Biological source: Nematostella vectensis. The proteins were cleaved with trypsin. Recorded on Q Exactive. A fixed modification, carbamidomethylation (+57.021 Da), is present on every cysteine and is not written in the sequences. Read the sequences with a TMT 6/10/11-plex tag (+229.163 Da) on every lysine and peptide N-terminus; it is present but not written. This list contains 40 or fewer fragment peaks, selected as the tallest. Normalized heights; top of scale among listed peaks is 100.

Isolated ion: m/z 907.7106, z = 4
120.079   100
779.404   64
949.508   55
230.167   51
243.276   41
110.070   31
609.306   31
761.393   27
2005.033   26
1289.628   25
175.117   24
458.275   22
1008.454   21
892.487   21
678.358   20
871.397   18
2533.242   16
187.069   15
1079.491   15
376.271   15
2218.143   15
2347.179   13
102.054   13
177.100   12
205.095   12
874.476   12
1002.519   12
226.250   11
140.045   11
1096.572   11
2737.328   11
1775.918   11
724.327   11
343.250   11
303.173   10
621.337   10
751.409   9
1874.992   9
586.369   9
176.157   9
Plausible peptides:
1. IDYGTIGFGEENVEVKEPIAHFDTWFR [confident, 99%]
Elemental formula: C163[13C]8H249N37[15N]2O48
Calculated mass: 3626.8451 Da
Cleavages seen: 18 of 26
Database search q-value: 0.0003
Precursor neutral mass: 3626.813 Da
Residues the ladder does not order: G9-V13, K16-E17, P18-I19, T24-F26
Assignments:
120.079   100 imm F
779.404   64 b5+
949.508   55 b7+
230.167   51 tag ion
243.276   41 ?
110.070   31 imm H
609.306   31 y4+
761.393   27 b5-H2O+
2005.033   26 ?
1289.628   25 y10+
175.117   24 y1+
458.275   22 b2+
1008.454   21 y7+
892.487   21 b6+
678.358   20 b4+
871.397   18 y6+
2533.242   16 ?
187.069   15 int(GE)
1079.491   15 y8+
376.271   15 ?
2218.143   15 ?
2347.179   13 ?
102.054   13 imm E
177.100   12 int(GF-CO)
205.095   12 int(GF)
874.476   12 b6-H2O+
1002.519   12 y14++
226.250   11 ?
140.045   11 ?
1096.572   11 b8+
2737.328   11 ?
1775.918   11 y12+
724.327   11 y5+
343.250   11 b1+
303.173   10 ?
621.337   10 b3+
751.409   9 a5+
1874.992   9 y13+
586.369   9 int(EVK)
176.157   9 ?